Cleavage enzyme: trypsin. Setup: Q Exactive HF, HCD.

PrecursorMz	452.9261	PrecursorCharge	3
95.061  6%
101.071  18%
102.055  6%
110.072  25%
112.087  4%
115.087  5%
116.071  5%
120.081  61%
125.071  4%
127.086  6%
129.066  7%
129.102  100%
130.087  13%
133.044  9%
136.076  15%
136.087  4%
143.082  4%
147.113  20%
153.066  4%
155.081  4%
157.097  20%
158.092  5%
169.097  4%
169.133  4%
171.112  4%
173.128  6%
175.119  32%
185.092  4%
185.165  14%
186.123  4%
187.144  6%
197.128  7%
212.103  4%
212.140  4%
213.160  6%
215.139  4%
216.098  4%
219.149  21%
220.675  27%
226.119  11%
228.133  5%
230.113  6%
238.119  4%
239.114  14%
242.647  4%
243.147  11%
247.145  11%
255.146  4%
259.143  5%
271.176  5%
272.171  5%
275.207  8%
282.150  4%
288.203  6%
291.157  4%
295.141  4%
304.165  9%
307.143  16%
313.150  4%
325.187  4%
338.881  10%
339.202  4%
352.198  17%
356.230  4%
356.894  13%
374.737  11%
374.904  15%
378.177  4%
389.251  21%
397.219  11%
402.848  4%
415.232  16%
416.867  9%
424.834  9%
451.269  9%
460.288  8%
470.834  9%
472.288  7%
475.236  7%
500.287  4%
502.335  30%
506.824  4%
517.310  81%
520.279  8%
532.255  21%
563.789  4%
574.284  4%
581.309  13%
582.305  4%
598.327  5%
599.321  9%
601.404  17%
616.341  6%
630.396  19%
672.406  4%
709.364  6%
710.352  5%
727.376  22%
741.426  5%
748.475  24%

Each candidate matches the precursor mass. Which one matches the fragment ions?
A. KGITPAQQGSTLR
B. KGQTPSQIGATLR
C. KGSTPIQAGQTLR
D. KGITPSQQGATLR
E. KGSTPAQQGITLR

Option B.

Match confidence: 0.99
Fragment ions: 517.310 [y5], 175.119 [y1], 727.376 [b7], 389.251 [y3], 630.396 [y6], 101.071 [Imm-Q], 415.232 [b4], 581.309 [b6-H2O], 397.219 [b4-H2O], 599.321 [b6], 460.288 [y4], 230.113 [int GAT], 709.364 [b7-H2O], 288.203 [y2], 158.092 [y1-NH3], 271.176 [y2-NH3], 741.426 [y7-NH3], 710.352 [b7-NH3], 112.087 [Imm-R-NH3], 186.123 [b2], 500.287 [y5-NH3], 169.097 [b2-NH3], 295.141 [int PSQ-H2O], 313.150 [int PSQ], 291.157 [b6-H2O²⁺], 212.103 [int GAT-H2O]